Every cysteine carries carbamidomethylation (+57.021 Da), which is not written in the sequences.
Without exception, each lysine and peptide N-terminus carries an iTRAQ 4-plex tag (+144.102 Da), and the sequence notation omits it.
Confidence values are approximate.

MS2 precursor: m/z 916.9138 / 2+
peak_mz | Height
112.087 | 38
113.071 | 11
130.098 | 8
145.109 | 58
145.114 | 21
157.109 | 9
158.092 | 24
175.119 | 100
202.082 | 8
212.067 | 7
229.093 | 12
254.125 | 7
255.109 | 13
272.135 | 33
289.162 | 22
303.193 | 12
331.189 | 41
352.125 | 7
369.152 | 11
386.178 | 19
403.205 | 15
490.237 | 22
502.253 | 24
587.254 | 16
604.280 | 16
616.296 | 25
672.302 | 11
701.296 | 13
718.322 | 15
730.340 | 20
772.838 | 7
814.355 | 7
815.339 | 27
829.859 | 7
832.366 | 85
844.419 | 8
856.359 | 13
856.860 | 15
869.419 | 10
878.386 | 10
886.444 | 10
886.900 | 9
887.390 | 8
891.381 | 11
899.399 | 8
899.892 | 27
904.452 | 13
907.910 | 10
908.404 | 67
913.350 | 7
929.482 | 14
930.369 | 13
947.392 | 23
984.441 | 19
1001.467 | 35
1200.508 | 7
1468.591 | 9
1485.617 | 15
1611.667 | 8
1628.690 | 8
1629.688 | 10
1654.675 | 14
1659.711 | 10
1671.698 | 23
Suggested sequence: WGNNNRDNNNSNNR (0.99)
Formula: C68[13C]3H109N30[15N]O27
Mass error: -2.7 ppm
Bond coverage: 12 of 13
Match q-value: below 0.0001
Protein match: Heterogeneous nuclear ribonucleoprotein U-like protein 1 (Hnrnpul1, Q8VDM6)
Organism: Mus musculus
Observed mass: 1831.813 Da
Order not fixed by the main ion series: G2-N3
Peak labels: 175.119 is y1; 289.162 is y2; 403.205 is y3; 490.237 is y4; 604.280 is y5; 718.322 is y6; 832.366 is y7; 947.392 is y8; 331.189 is b1; 502.253 is b3; 616.296 is b4; 730.340 is b5; 886.444 is b6; 1001.467 is b7; 672.302 is b10++; 772.838 is b12++; 829.859 is b13++; 157.109 is y1-H2O; 158.092 is y1-NH3; 272.135 is y2-NH3; 386.178 is y3-NH3; 587.254 is y5-NH3; 701.296 is y6-NH3; 814.355 is y7-H2O; 815.339 is y7-NH3; 930.369 is y8-NH3; 1200.508 is y10-NH3; 1485.617 is y13-NH3; 869.419 is b6-NH3; 984.441 is b7-NH3; 303.193 is a1; 907.910 is precursor-H2O++; 908.404 is precursor-NH3++; 202.082 is NS internal; 229.093 is NN internal; 112.087 is imm R-NH3; 145.109 is intact tag

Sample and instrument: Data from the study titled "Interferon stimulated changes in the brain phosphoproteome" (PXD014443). Biological source: Mus musculus. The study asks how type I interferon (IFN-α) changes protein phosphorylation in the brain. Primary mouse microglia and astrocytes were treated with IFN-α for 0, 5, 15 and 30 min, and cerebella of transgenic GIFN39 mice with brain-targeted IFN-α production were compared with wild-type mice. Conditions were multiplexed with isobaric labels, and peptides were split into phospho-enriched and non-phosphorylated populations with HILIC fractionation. Recorded for this sample: material: primary astrocytes; extract: singly phosphorylated peptides; fraction: 2. Proteins were subjected to digestion with trypsin. Acquired on Q Exactive.